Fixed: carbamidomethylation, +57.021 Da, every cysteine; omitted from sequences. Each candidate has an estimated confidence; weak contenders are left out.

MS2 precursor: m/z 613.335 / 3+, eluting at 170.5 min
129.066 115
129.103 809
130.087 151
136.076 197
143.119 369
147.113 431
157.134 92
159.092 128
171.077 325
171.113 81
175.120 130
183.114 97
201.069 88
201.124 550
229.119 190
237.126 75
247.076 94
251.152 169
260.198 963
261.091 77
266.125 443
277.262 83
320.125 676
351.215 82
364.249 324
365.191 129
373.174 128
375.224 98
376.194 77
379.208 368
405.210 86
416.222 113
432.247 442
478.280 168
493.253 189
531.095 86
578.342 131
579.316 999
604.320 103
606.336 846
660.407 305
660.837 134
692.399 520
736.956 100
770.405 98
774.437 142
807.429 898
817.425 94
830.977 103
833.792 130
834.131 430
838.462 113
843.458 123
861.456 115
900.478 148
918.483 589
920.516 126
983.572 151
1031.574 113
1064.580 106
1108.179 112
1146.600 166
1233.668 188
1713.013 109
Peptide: GAVGAHLPASGLDIFGDLK, probability 0.99
Mods: none
Molecular formula: C83H132N22O25
Explained intensity: 71%
From protein: Signal peptidase complex catalytic subunit SEC11C (SEC11C, Q9BY50)
Protein positions: 5-23
Neutral mass: 1836.983 Da
Peaks accounted for:
* 129.066 = b2
* 129.103 = y1-H2O
* 130.087 = y1-NH3
* 143.119 = int. AV-CO
* 147.113 = y1
* 171.113 = int. AV
* 201.124 = int. LD-CO
* 229.119 = int. LD
* 251.152 = int. HL
* 260.198 = y2
* 266.125 = int. GAH
* 320.125 = int. FGD
* 373.174 = int. SGLD
* 375.224 = y3
* 379.208 = int. GAHL
* 432.247 = y4
* 493.253 = b6
* 578.342 = a7
* 579.316 = y5
* 606.336 = b7
* 692.399 = y6
* 774.437 = b9
* 807.429 = y7
* 843.458 = b10-H2O
* 861.456 = b10
* 900.478 = b11-H2O
* 918.483 = b11
* 920.516 = y8
* 1031.574 = b12
* 1064.580 = y10
* 1146.600 = b13

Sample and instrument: Sample from Homo sapiens. Recorded for this sample: material: colon mucosa biopsy (sigmoid); clinical group: ulcerative colitis (non-inflamed tissue); method: nanoLC C18, Q Exactive Plus, positive DDA, label-free. Method used for fragmentation: HCD.